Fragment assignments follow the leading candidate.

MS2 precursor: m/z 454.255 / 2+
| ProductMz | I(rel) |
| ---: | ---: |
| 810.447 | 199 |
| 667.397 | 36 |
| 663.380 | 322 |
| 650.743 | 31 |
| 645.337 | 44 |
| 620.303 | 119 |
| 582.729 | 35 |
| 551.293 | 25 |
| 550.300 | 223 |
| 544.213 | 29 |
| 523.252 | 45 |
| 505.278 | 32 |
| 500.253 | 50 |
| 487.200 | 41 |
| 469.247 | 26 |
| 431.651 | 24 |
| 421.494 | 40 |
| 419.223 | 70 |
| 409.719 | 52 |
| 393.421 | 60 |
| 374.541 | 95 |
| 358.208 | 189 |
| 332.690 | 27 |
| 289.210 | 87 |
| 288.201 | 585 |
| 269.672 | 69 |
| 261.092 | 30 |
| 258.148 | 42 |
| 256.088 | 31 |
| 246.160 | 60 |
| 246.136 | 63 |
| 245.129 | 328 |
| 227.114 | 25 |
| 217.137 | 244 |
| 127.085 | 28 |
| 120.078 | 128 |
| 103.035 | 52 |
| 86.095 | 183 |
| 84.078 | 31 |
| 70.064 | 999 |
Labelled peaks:
70.064 → immonium P
86.095 → immonium L/I
120.078 → immonium F
217.137 → a2
227.114 → b2-H2O
245.129 → b2
288.201 → y2
358.208 → b3
505.278 → b4
523.252 → FIFD internal
550.300 → y4
620.303 → b5
663.380 → y5
810.447 → y6
Putative peptide: PFIFDIR 95%
Mods: none | Elemental formula: C45H66N10O10 | Theoretical neutral mass: 906.4963 Da | Explained intensity: 75% | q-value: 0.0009 | Observed mass: 906.495 Da | Residues the ladder does not order: I6-R7

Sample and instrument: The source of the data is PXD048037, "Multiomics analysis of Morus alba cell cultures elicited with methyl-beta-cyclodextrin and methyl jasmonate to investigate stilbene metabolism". Sample origin: Morus alba. Digestion protease: trypsin. Fragmentation by CID; spectra measured on 6550 iFunnel Q-TOF LC/MS.